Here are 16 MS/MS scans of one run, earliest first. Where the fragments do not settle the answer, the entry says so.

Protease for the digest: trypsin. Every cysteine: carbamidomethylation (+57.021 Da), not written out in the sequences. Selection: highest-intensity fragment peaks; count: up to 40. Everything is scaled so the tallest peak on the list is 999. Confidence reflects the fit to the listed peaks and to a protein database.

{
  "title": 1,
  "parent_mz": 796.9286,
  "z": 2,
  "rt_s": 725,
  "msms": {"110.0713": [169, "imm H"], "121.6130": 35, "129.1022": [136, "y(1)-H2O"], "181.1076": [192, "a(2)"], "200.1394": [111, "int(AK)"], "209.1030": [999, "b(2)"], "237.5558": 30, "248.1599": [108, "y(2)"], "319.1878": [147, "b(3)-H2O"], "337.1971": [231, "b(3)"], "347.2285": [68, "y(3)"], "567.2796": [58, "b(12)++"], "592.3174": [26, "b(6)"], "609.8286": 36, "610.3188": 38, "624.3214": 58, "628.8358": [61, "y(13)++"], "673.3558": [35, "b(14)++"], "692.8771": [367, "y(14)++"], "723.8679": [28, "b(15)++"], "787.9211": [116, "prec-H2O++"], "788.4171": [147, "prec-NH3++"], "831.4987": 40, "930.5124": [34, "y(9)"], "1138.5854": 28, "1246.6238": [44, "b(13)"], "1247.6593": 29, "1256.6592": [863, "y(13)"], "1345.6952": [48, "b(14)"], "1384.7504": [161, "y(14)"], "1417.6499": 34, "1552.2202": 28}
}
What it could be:
* HAKPSAANQNGGIVTK: 99%

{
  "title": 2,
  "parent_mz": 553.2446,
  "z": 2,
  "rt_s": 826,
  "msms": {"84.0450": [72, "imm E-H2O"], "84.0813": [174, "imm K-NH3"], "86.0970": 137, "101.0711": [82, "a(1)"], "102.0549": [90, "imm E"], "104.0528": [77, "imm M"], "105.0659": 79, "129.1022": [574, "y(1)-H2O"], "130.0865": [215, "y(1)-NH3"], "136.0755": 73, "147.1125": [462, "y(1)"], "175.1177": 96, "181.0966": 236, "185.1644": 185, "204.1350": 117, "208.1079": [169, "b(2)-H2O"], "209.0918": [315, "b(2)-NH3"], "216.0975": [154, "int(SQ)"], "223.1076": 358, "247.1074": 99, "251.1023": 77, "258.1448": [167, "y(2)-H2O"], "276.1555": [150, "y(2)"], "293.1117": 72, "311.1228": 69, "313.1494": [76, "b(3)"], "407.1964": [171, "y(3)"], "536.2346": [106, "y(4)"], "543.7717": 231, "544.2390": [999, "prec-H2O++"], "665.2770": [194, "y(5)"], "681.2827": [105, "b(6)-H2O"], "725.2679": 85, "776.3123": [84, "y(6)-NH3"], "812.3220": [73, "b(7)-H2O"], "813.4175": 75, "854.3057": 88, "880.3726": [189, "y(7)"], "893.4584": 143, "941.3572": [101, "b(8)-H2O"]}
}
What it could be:
* QPSQEEMEK: 99%

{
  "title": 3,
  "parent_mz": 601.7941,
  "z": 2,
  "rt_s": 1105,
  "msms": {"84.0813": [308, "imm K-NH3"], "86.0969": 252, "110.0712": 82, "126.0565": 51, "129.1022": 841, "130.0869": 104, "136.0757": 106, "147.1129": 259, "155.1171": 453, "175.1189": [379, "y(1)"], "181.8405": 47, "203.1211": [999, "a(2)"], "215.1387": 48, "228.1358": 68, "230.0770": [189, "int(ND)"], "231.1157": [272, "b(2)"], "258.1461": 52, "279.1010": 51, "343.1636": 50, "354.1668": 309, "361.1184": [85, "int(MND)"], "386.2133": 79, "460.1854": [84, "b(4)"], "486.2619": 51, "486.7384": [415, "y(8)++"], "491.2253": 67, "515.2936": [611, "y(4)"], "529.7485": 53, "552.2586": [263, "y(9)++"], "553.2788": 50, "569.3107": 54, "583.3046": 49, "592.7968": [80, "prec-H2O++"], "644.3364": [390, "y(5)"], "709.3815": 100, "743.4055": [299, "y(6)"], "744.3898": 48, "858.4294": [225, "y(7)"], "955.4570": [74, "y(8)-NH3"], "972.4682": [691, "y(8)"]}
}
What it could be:
* VMNDVEPKDR: 99%

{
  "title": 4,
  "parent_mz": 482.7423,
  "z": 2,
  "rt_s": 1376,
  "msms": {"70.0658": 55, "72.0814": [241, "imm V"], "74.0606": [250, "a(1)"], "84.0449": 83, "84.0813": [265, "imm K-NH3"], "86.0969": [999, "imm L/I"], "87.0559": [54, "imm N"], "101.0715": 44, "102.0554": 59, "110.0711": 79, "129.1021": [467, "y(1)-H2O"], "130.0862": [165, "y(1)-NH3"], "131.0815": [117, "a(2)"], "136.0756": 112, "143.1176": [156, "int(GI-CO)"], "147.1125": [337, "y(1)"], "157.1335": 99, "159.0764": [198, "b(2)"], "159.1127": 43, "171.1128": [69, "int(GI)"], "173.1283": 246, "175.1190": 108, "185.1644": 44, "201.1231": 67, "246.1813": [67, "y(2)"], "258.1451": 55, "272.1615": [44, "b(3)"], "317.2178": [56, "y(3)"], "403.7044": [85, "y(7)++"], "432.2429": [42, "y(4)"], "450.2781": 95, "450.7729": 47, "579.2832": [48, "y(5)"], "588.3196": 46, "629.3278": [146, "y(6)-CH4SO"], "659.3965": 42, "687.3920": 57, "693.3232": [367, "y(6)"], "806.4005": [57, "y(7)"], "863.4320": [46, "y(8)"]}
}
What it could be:
* TGINM[+15.9949]DAVK: 99%

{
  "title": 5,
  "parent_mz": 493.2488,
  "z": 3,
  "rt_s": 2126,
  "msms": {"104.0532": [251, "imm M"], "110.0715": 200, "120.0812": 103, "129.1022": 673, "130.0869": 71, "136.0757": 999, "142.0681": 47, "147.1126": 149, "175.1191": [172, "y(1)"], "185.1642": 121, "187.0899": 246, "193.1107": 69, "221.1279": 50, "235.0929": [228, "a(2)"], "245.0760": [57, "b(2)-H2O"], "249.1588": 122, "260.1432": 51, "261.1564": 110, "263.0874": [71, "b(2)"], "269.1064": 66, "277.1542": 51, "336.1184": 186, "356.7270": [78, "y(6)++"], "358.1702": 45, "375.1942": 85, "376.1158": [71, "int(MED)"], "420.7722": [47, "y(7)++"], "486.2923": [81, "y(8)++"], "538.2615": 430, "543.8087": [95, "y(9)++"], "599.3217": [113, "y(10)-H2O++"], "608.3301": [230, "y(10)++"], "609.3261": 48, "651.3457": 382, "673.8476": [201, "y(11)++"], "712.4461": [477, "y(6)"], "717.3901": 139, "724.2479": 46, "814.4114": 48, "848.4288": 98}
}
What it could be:
* MMEDMKPQALKR: 99%

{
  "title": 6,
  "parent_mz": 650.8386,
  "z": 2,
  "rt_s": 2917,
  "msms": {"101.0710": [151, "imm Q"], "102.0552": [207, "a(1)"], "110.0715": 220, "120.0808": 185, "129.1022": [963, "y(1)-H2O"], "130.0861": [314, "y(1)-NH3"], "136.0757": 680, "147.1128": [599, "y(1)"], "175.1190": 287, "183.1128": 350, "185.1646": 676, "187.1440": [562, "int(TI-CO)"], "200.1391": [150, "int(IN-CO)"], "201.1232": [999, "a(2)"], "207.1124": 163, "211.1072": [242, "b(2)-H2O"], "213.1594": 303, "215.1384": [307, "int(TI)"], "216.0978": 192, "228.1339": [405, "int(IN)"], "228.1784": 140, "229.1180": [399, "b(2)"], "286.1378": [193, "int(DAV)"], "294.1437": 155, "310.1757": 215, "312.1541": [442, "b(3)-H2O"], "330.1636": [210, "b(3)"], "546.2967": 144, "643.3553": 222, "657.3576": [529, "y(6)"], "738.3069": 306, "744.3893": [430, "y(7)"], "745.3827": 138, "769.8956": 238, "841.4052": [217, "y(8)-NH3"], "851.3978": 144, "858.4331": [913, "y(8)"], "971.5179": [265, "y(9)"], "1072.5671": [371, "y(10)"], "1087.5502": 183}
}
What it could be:
* EVTINSPQDAVK: 99%

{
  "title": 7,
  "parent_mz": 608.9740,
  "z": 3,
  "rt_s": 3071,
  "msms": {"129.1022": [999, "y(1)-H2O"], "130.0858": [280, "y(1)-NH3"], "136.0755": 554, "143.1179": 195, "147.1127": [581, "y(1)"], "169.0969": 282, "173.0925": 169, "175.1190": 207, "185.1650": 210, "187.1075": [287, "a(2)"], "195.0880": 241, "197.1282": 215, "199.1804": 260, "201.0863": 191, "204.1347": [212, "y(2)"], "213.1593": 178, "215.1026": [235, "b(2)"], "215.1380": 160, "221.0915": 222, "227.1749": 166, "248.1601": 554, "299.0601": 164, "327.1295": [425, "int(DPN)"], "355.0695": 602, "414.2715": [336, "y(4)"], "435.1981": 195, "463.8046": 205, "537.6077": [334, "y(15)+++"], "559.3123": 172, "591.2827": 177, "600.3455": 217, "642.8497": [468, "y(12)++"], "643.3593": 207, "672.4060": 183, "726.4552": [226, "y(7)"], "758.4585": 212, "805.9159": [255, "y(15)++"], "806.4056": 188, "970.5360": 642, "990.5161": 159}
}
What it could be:
* VDPNDPAFENPSKPIGK: 90%

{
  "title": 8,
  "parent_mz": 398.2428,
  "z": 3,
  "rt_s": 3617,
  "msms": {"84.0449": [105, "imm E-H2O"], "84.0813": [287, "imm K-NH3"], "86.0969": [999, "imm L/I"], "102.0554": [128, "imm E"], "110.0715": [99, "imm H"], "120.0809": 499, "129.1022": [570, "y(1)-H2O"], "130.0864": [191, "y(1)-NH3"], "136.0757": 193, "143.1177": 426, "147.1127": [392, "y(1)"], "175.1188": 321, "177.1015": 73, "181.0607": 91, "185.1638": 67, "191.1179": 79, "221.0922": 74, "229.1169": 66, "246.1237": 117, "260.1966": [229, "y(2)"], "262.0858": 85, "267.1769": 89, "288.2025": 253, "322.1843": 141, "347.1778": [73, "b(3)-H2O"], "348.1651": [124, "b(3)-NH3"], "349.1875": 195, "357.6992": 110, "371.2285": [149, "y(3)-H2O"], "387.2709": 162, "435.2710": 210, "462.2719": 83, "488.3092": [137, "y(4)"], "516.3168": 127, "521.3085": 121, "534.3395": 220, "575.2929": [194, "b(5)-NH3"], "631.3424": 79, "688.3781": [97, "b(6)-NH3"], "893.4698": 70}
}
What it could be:
* QVHINIVEIK: 90%
Another precursor seems to contribute: GIKYVDEVIR, 3+, precursor 397.90. Ions: y(1) 175.1188, y(2) 288.2025, y(3) 387.2709, b(4) 462.2719, y(4) 516.3168, y(5) 631.3424, y(7) 893.4698

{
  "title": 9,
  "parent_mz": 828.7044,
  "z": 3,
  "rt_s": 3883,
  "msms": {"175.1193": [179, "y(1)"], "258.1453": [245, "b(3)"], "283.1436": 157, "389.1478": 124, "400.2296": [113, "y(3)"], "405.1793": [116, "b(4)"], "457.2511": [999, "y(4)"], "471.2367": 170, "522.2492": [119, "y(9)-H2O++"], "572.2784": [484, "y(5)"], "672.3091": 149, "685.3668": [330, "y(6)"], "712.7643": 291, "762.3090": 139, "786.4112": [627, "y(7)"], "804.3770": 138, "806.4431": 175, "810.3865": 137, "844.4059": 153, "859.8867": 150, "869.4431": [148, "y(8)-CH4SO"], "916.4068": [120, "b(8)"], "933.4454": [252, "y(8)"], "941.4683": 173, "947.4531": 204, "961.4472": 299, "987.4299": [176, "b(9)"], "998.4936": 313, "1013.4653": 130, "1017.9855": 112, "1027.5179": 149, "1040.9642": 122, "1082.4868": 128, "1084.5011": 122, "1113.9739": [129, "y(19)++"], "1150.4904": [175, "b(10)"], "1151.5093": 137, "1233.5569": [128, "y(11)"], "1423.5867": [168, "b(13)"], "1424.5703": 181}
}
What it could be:
* SGIM[+15.9949]CTIHAYTGDQM[+15.9949]TLDGPQR: 99%

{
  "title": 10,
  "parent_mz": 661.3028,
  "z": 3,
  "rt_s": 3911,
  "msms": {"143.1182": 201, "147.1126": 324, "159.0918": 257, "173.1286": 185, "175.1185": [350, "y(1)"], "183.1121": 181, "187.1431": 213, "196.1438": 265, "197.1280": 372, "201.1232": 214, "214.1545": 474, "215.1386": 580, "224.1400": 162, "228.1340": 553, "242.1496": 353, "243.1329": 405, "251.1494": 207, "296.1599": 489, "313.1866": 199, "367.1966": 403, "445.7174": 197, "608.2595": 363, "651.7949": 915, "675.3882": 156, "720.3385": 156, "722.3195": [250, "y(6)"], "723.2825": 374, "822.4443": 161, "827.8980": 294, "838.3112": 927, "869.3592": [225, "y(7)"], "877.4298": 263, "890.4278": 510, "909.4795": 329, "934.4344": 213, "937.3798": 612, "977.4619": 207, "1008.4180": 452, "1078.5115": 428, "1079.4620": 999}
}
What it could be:
* AANAGGVATSALEM[+15.9949]SQNSMR: 60%

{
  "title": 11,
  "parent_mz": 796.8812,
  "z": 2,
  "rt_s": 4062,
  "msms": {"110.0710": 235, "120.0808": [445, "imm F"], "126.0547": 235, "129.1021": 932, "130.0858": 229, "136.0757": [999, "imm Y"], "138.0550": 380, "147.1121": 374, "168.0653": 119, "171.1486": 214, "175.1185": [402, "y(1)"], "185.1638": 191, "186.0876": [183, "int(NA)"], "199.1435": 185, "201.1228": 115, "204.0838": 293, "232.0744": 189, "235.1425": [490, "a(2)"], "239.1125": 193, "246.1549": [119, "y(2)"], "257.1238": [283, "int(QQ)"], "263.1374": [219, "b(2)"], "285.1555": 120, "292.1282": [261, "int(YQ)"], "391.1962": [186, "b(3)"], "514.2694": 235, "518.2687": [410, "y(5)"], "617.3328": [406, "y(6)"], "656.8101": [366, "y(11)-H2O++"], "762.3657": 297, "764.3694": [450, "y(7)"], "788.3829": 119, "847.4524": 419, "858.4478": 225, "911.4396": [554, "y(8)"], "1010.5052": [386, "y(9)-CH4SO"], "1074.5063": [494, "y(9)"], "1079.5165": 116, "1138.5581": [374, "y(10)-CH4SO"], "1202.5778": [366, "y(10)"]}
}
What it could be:
* VYQQYFM[+15.9949]VSNAAR: 99%

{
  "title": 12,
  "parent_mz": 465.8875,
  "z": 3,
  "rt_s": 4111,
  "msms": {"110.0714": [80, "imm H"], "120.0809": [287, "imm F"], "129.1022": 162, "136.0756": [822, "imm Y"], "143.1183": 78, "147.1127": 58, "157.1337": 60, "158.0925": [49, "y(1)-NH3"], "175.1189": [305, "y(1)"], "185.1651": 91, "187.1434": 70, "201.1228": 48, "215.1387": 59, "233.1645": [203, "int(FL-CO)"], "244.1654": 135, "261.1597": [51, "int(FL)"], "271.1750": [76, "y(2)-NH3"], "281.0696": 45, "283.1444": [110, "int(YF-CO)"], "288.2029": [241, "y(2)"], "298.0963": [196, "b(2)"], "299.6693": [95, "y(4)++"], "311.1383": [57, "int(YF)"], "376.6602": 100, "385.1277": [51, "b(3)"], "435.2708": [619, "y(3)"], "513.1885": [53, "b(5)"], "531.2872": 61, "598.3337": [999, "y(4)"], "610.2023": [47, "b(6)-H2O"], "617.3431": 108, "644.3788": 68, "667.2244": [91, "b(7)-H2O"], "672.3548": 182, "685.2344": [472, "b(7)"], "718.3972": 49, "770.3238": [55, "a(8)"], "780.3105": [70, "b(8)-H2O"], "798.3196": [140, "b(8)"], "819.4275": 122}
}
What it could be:
* CHSAGDGLYFLR: 99%

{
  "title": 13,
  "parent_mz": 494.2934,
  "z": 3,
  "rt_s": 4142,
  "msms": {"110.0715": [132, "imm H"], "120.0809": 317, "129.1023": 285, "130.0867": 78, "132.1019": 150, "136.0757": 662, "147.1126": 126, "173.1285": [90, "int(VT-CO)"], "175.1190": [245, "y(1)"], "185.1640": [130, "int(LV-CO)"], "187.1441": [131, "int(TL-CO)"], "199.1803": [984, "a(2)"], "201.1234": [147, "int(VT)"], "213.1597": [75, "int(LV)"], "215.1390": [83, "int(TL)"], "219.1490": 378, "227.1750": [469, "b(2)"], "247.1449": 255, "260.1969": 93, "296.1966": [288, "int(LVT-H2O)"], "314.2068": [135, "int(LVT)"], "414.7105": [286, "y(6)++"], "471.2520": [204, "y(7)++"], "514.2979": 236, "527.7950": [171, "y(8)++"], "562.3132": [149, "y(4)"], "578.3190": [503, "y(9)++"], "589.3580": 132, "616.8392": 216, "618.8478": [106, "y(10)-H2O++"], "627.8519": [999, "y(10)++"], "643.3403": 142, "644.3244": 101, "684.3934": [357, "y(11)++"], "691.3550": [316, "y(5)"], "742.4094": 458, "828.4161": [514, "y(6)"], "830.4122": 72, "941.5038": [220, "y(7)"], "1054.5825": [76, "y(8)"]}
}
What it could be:
* ILVTLLHEMQKR: 99%

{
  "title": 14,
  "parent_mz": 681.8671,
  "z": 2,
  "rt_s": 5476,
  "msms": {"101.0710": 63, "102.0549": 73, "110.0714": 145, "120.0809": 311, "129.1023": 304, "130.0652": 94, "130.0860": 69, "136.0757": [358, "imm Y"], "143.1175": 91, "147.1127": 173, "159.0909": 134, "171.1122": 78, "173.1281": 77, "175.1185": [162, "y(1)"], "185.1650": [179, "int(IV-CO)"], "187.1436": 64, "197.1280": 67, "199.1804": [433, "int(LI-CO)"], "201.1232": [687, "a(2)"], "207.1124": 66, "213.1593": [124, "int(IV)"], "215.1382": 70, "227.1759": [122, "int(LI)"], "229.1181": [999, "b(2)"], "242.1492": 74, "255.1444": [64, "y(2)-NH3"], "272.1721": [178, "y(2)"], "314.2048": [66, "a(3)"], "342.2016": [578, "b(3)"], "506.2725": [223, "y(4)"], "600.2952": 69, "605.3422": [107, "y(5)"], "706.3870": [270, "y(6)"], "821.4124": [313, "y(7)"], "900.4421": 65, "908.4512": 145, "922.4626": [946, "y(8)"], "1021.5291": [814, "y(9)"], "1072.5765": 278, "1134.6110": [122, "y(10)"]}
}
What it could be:
* DLIVTDTVYAPR: 99%

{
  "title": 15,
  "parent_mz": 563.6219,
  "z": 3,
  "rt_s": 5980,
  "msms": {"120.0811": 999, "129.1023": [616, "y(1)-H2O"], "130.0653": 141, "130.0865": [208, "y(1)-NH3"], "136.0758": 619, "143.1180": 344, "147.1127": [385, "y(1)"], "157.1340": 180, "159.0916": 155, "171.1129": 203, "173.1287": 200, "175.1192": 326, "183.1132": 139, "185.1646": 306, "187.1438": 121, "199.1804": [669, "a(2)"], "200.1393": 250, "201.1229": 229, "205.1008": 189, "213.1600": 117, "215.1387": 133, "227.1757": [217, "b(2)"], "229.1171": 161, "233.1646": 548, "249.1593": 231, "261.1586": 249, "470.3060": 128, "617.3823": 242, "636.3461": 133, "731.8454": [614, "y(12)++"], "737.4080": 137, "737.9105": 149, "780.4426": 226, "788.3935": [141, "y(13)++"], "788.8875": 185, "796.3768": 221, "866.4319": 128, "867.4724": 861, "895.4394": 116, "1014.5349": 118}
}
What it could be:
* IIDEAEQDLRDLMK: 60%

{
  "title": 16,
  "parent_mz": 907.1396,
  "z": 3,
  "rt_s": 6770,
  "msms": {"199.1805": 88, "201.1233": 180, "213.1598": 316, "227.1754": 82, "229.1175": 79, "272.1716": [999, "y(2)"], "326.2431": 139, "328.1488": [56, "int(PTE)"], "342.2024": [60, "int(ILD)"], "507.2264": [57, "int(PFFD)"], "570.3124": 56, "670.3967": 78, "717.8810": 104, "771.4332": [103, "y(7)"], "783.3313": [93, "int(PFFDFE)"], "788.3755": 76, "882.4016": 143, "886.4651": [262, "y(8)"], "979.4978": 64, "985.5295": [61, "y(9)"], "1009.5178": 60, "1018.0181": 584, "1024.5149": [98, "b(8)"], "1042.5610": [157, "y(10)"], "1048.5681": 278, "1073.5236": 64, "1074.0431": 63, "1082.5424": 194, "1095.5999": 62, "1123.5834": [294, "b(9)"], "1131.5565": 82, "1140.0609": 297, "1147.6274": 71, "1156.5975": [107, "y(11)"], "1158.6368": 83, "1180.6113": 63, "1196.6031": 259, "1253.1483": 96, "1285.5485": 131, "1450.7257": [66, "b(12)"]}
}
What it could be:
* KIPFFDFEVPTELNGVDTGILDPR: 90%